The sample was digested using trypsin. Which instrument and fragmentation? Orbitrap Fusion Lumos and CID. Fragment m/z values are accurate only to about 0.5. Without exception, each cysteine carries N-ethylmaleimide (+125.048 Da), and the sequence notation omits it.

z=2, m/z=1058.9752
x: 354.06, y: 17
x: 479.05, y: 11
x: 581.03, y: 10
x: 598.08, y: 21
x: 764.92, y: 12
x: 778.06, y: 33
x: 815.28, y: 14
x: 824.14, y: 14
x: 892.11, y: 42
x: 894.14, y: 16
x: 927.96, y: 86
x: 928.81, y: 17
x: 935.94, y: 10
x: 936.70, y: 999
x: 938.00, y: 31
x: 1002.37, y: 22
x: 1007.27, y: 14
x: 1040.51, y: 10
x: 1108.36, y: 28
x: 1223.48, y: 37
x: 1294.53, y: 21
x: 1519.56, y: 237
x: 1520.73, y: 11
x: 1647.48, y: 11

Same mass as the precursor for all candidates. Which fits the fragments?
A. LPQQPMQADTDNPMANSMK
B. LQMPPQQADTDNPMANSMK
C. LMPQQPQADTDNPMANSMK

Answer: C (LMPQQPQADTDNPMANSMK). Matched b and y ions by option: 9 for A, 12 for B and 14 for C.

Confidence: 0.99
Labelled peaks:
* 936.70 = y17++
* 1519.56 = y14+
* 927.96 = y17-H2O++
* 892.11 = y8+
* 1223.48 = y11+
* 778.06 = y7+
* 1108.36 = y10+
* 1002.37 = y18++
* 1294.53 = y12+
* 598.08 = b5+
* 1520.73 = y14+ isotope
* 479.05 = y4+
* 581.03 = b5-NH3+